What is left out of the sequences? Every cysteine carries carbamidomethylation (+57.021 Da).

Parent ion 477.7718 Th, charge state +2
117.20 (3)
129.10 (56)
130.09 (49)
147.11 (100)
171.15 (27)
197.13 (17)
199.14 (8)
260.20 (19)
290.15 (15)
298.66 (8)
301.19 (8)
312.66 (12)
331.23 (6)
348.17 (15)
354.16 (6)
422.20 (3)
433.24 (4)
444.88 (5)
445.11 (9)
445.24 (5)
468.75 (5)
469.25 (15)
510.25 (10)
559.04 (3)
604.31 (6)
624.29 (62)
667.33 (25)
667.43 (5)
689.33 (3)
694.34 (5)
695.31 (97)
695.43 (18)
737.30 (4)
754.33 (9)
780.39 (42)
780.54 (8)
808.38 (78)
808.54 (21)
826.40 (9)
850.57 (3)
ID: [Gln->pyro-Glu]-QIERNALK
Estimated probability: 0.99
Mods: cyclisation to pyroglutamate on the N-terminus; Theoretical neutral mass: 953.5294 Da; Explained intensity: 59%; Backbone bonds with an ion: 5 of 7; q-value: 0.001; Order taken from the database: Q1-E3
Interpreted peaks:
117.20 (3) = n/a
129.10 (56) = y1-18
130.09 (49) = y1-17
147.11 (100) = y1
171.15 (27) = n/a
197.13 (17) = a2
199.14 (8) = n/a
260.20 (19) = y2
290.15 (15) = n/a
298.66 (8) = n/a
301.19 (8) = y5^2
312.66 (12) = b5^2
331.23 (6) = y3
348.17 (15) = b6^2
354.16 (6) = b3
422.20 (3) = n/a
433.24 (4) = n/a
444.88 (5) = n/a
445.11 (9) = n/a
445.24 (5) = n/a
468.75 (5) = precursor-18^2
469.25 (15) = precursor-17^2
510.25 (10) = b4
559.04 (3) = n/a
604.31 (6) = n/a
624.29 (62) = b5
667.33 (25) = n/a
667.43 (5) = n/a
689.33 (3) = n/a
694.34 (5) = n/a
695.31 (97) = b6
695.43 (18) = n/a
737.30 (4) = n/a
754.33 (9) = n/a
780.39 (42) = n/a
780.54 (8) = n/a
808.38 (78) = n/a
808.54 (21) = n/a
826.40 (9) = n/a
850.57 (3) = n/a

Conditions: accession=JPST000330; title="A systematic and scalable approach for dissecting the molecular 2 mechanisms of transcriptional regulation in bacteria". Source species: Escherichia coli. Protein cleavage by trypsin. Precursors were fragmented using HCD; instrument: LTQ Orbitrap Elite.